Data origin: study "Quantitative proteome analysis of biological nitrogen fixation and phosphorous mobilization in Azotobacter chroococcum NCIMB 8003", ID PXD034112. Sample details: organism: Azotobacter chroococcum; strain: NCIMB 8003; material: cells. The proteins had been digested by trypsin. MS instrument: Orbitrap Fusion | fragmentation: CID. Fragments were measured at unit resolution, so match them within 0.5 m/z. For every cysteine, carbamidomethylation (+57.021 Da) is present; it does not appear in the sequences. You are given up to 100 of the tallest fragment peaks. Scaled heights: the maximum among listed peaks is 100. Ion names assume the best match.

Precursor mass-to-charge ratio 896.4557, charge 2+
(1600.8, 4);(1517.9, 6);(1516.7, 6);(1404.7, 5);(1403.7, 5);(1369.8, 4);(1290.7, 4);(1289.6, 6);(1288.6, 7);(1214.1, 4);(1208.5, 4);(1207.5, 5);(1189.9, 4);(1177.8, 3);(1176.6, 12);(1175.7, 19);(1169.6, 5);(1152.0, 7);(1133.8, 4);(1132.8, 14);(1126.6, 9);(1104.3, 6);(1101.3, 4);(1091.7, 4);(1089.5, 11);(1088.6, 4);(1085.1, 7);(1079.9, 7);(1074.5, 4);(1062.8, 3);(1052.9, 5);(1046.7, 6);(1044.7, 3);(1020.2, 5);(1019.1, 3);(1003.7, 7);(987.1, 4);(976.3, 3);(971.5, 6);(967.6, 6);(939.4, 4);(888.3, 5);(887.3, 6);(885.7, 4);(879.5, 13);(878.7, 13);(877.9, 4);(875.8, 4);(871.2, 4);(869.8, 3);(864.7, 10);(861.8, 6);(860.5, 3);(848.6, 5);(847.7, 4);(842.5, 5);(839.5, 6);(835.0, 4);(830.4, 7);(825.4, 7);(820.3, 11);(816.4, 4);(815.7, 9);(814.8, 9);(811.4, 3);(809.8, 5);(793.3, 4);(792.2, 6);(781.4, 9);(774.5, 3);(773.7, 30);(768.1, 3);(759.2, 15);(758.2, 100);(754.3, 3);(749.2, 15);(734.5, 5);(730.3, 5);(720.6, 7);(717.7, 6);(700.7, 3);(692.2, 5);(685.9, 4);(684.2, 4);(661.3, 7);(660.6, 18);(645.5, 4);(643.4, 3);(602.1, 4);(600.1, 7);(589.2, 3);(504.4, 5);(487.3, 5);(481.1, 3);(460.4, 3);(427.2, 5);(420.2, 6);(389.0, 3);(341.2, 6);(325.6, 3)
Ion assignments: y5 at 660.6, y13-H2O++ at 749.2, y13++ at 758.2, y6 at 773.7, y6 isotope at 774.5, y14++ or b14-H2O++ at 814.8, y9 at 1088.6, b10 at 1132.8, b10 isotope at 1133.8, y10 at 1175.7, y10 isotope at 1176.6, b12 at 1403.7, b12 isotope at 1404.7, b13 at 1516.7, b13 isotope at 1517.9
Assignment: YNPEISAEDLRDIEK
How sure: 99%
PTMs: none
Calculated mass: 1790.8687 Da
Error: +15.7 ppm
Matched intensity: 35%
Backbone bonds with an ion: 7 of 14
Measured neutral mass: 1790.897 Da
Residues the ladder does not order: Y1-N2, P3-I5, A7-D9, R11-D12, E14-K15